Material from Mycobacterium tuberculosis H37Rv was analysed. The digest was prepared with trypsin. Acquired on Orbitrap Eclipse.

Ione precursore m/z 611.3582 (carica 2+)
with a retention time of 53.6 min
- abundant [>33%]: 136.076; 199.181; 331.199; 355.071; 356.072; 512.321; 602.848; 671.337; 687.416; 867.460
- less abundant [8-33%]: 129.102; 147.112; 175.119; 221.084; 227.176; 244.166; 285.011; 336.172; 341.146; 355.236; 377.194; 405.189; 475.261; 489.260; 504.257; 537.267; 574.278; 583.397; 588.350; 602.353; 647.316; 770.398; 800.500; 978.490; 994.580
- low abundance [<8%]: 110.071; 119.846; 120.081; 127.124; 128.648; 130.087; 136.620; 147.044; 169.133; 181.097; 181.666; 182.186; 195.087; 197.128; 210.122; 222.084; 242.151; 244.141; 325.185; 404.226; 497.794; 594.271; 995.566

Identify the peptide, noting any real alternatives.
QVGHIVLAAASR
How sure: firm, 99%
Lower-ranked matches: none close

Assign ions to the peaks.
- Imm-H, 110.071
- y1, 175.119
- b2-H2O, 210.122
- y2-H2O, 244.141
- y4, 404.226
- b4-NH3, 405.189
- y5, 475.261
- y10 2+, 497.794
- y6, 588.350
- precursor-H2O 2+, 602.353
- precursor-NH3 2+, 602.848
- y7, 687.416
- y8, 800.500
- y10, 994.580
Looks chimeric with: LLQPVPAGDPSK (2+, m/z 611.35): y1 147.112, b2 227.176, y3 331.199, b3 355.236, y7 671.337, y9 867.460